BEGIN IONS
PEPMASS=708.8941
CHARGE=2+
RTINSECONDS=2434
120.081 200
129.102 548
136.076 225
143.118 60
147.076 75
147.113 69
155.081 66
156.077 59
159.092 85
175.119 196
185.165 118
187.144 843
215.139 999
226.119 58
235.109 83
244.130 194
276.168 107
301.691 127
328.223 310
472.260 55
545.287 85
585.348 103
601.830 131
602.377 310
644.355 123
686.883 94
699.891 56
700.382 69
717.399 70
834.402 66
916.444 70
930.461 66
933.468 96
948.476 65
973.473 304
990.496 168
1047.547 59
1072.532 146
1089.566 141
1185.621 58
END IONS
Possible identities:
1. TLIVGSEDLGRTR [high]
Mods: none
Chemical formula: C59H105N19O21
Mass error: +0.3 ppm
Bond coverage: 8 of 12
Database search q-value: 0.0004
Neutral mass: 1415.774 Da
Annotation: {"y1": 175.12, "a2": 187.14, "b2": 215.14, "int VGS-18": 226.12, "int VGS": 244.13, "y2": 276.17, "b3": 328.22, "y4-17": 472.26, "y10^2": 545.29, "y5-17": 585.35, "y11^2": 601.83, "y5": 602.38, "precursor-18^2": 699.89, "b7": 700.38, "y6": 717.40, "y8-17": 916.44, "y8": 933.47, "y9-17": 973.47, "y9": 990.50, "y10-17": 1072.53, "y10": 1089.57, "y11-17": 1185.62}

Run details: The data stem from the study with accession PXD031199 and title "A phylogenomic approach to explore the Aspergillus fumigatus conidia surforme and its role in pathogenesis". Trypsin shaving of the conidial surface of four Aspergillus species (A. fumigatus, A. fischeri, A. oerlinghausenensis, A. lentulus) in resting and swollen (4 h germinated) conidia. The aim is to find surface proteins unique to A. fumigatus. Three biological replicates per species. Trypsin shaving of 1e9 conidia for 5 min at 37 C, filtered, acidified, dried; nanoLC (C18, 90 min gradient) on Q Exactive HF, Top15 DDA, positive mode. Experimental condition: material: conidial surface peptides (trypsin shaving); medium: potato dextrose agar. Protease used: trypsin. Measured on Q Exactive HF.